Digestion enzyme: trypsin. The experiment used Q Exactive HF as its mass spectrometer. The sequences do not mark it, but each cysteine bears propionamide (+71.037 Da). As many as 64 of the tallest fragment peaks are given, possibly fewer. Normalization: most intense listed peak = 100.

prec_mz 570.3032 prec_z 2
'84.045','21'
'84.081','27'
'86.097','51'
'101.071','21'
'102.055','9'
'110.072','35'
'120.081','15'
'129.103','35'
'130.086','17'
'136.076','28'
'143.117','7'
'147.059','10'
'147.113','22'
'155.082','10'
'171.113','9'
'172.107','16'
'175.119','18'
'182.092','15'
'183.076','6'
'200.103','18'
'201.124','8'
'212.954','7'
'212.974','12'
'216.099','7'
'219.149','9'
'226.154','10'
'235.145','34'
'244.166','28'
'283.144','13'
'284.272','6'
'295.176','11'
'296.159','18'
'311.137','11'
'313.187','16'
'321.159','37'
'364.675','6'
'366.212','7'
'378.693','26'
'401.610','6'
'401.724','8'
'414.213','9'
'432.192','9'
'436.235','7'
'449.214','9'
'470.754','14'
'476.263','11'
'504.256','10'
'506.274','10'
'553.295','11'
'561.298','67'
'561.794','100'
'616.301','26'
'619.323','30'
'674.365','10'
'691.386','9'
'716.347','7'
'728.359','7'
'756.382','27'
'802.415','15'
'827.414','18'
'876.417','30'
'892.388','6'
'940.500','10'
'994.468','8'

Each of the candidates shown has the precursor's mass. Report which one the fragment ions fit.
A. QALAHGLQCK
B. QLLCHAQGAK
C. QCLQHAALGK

Option: A; peptide: QALAHGLQCK.

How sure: high, 99%
Fragment assignments:
| m/z | ion |
|---|---|
| 84.045 | Imm-Q-NH3 |
| 84.081 | Imm-K-NH3 |
| 86.097 | Imm-L/I |
| 101.071 | a1 |
| 110.072 | Imm-H |
| 129.103 | y1-H2O |
| 130.086 | y1-NH3 |
| 143.117 | int. GL-CO |
| 147.113 | y1 |
| 171.113 | int. GL |
| 172.107 | a2 |
| 182.092 | b2-H2O |
| 183.076 | b2-NH3 |
| 200.103 | b2 |
| 295.176 | b3-H2O |
| 296.159 | b3-NH3 |
| 313.187 | b3 |
| 321.159 | y2 |
| 366.212 | b4-H2O |
| 378.693 | y6^2 |
| 414.213 | y7^2 |
| 432.192 | y3-NH3 |
| 449.214 | y3 |
| 470.754 | y8^2 |
| 504.256 | b5-NH3 |
| 506.274 | y9^2 |
| 561.298 | parent-H2O^2 |
| 561.794 | parent-NH3^2 |
| 619.323 | y5 |
| 674.365 | b7-NH3 |
| 691.386 | b7 |
| 756.382 | y6 |
| 802.415 | b8-NH3 |
| 827.414 | y7 |
| 940.500 | y8 |